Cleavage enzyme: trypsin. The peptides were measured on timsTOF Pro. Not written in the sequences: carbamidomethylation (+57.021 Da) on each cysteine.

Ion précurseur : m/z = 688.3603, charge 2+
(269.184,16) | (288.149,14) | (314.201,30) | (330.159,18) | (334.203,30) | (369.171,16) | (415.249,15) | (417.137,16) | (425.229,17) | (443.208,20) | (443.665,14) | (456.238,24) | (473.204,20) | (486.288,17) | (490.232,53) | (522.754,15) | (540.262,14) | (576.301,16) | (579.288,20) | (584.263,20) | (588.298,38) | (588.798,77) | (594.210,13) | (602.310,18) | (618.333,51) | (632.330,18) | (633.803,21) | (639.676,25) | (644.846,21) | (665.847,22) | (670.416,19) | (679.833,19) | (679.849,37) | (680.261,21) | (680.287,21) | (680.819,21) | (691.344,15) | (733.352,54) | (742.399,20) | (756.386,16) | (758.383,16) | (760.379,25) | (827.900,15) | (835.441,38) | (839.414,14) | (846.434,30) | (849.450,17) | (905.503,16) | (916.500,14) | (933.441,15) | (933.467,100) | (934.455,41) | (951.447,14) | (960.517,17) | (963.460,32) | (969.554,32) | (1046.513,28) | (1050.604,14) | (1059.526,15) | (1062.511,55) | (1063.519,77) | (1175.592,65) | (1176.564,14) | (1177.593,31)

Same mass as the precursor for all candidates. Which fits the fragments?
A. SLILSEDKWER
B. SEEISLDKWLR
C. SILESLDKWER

C; SILESLDKWER. b and y ions with a match: 8 for A, 1 for B and 10 for C.

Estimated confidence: very high, 99%
Annotation: y7 = 933.467, y9 = 1175.592, y8 = 1062.511, y5 = 733.352, y3 = 490.232, y4 = 618.333, y9^2 = 588.298, precursor-NH3^2 = 679.849, b3 = 314.201, y6 = 846.434, y10^2 = 644.846, y9-H2O^2 = 579.288, y3-NH3 = 473.204, internal-LES = 330.159, b4-H2O = 425.229, b7 = 758.383, y8-H2O^2 = 522.754